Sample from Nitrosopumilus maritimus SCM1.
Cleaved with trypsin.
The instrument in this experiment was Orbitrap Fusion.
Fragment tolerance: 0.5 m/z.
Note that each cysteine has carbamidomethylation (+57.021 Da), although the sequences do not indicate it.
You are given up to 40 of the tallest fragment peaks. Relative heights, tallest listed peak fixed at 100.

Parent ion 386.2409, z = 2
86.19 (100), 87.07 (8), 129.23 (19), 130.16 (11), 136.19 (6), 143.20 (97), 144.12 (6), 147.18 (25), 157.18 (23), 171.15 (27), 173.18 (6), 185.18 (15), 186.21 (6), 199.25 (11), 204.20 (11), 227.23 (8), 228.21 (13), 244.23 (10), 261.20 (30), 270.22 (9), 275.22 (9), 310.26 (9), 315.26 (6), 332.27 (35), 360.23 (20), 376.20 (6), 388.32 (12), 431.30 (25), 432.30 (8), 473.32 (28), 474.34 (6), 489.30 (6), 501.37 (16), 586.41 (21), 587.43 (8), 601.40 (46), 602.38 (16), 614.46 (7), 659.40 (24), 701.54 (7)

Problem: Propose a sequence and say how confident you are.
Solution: GLGLVAGGK [secure, 99%]

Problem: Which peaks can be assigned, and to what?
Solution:
- 147.18: y1
- 204.20: y2
- 261.20: y3
- 332.27: y4
- 431.30: y5
- 601.40: y7
- 171.15: b2
- 228.21: b3
- 129.23: y1-H2O
- 244.23: y3-NH3
- 315.26: y4-NH3
- 143.20: a2
- 86.19: imm L/I
- 432.30: y5 M+1
- 602.38: y7 M+1